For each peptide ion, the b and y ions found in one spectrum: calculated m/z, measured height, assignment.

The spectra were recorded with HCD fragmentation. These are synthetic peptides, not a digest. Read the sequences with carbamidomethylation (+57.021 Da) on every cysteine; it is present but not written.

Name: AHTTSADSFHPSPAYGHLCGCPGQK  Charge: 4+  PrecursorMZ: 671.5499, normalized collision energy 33
* 209.1033 : 100 "b2"
* 814.8690 : 46 "y15++"
* 806.3284 : 31 "y7"
* 429.2456 : 29 "y4"
* 722.8267 : 29 "y13++"
* 919.4124 : 22 "y8"
* 147.1128 : 21 "y1"
* 667.3016 : 20 "y18+++"
* 310.1510 : 18 "b3"
* 766.3427 : 15 "y14++"
* 646.2977 : 13 "y6"
* 825.6987 : 12 "y23+++"
* 814.3604 : 10 "b16++"
* 589.2681 : 10 "y16+++"
* 589.2762 : 10 "y5"
* 528.7393 : 10 "y9++"
* 918.3952 : 9 "b9"
* 758.3336 : 9 "y21+++"
* 883.3985 : 9 "y16++"
* 528.2307 : 8 "b10++"
* 792.0162 : 7 "y22+++"
* 674.3003 : 6 "y12++"
* 498.2307 : 5 "b5"
* 1056.4713 : 5 "y9"
* 482.2202 : 4 "y13+++"
* 752.3179 : 4 "b21+++"
* 729.3229 : 4 "y20+++"
* 1276.5562 : 4 "y11"
* 588.9290 : 4 "b17+++"
* 620.2731 : 3 "b12++"
* 1628.7308 : 3 "y15"
* 557.2501 : 3 "y10++"
* 569.2678 : 3 "b6"
* 543.5818 : 2 "y15+++"
* 275.1714 : 2 "y2"

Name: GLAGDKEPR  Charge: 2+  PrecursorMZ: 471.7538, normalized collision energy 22
* 386.7010 : 100 "y7++"
* 272.1717 : 76 "y2"
* 772.3948 : 50 "y7"
* 644.3362 : 45 "y5"
* 671.3359 : 42 "b7"
* 171.1128 : 36 "b2"
* 701.3577 : 28 "y6"
* 529.3093 : 12 "y4"
* 443.2431 : 10 "y8++"
* 351.1825 : 9 "y6++"
* 242.1499 : 9 "b3"
* 414.1983 : 8 "b5"

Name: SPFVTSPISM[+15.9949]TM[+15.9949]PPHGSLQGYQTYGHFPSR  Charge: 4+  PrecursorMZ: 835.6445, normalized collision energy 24
* 907.7565 : 100 "y24+++"
* 970.4497 : 45 "y26+++"
* 936.7672 : 41 "y25+++"
* 332.1605 : 29 "b3"
* 431.2289 : 26 "b4"
* 1014.9874 : 24 "y18++"
* 532.2766 : 14 "b5"
* 619.3086 : 12 "b6"
* 1256.0626 : 11 "y22++"
* 837.7109 : 11 "y22+++"
* 676.9940 : 8 "y18+++"
* 1003.4725 : 8 "y27+++"
* 964.4636 : 7 "y8"
* 700.3525 : 7 "y6"
* 185.0921 : 6 "b2"
* 359.2037 : 6 "y3"
* 1312.6046 : 6 "y23++"
* 1312.6069 : 6 "y11"
* 1052.4954 : 5 "y28+++"
* 875.4055 : 5 "y23+++"
* 506.2722 : 3 "y4"
* 863.4158 : 3 "y7"
* 1361.1311 : 2 "y24++"
* 1088.5051 : 2 "y19++"
* 849.4052 : 2 "y15++"
* 966.4610 : 2 "y17++"
* 546.7647 : 2 "y9++"

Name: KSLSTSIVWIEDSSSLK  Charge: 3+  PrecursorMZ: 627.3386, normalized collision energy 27
* 765.3625 : 100 "y7"
* 816.4825 : 87 "b8"
* 717.4141 : 71 "b7"
* 878.4465 : 67 "y8"
* 1064.5259 : 48 "y9"
* 1002.5618 : 37 "b9"
* 636.3199 : 32 "y6"
* 532.7666 : 18 "y9++"
* 521.2930 : 14 "y5"
* 501.7846 : 13 "b9++"
* 604.3301 : 12 "b6"
* 439.7269 : 7 "y8++"
* 147.1128 : 7 "y1"
* 434.2609 : 6 "y4"
* 347.2289 : 5 "y3"
* 1163.5942 : 5 "y10"
* 408.7449 : 3 "b8++"
* 1115.6459 : 3 "b10"
* 260.1969 : 3 "y2"
* 558.3266 : 2 "b10++"
* 329.2183 : 2 "b3"
* 582.3008 : 2 "y10++"
* 867.4514 : 2 "b16++"
* 416.2504 : 2 "b4"
* 517.2980 : 2 "b5"
* 622.8479 : 1 "b11++"
* 359.2107 : 1 "b7++"